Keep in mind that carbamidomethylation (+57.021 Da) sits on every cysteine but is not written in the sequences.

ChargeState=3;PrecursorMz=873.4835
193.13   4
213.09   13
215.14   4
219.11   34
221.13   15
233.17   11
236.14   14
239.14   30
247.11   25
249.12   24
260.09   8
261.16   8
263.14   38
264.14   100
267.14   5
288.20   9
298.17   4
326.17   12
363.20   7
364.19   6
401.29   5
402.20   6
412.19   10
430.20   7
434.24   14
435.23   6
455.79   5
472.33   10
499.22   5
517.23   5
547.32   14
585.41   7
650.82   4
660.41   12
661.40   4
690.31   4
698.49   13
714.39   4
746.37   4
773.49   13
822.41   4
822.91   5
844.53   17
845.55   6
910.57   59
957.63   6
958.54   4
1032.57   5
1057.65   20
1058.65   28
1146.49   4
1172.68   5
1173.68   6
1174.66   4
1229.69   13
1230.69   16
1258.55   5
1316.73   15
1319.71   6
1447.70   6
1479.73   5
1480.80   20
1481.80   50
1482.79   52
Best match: IGYTPDVLTDATAELTLALLLATSR
Estimated confidence: highly likely
Modifications: none; Chemical formula: C117H196N28O39; Precursor error: +2.8 ppm; Bonds covered: 10 of 24; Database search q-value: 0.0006; Protein: Glyoxylate reductase/hydroxypyruvate reductase (733128, Q1HPN4); Precursor neutral mass: 2617.429 Da; Order not fixed by the main ion series: I1-T4, P5-V7, L8-E14, T16-L17, T23-R25
Assignments: 363.20 y3, 434.24 y4, 435.23 b4, 547.32 y5, 660.41 y6, 746.37 b7, 773.49 y7, 844.53 y8, 1058.65 y10, 1447.70 b14

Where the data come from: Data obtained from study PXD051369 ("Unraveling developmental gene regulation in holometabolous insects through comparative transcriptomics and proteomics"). The sample was obtained from Bombyx mori. Experimental condition: material: whole animal; time: pupa, day 3 post-pupation; stage: pupa. Enzyme used for proteolysis: trypsin. How were the spectra acquired? On Orbitrap Exploris 480, using HCD.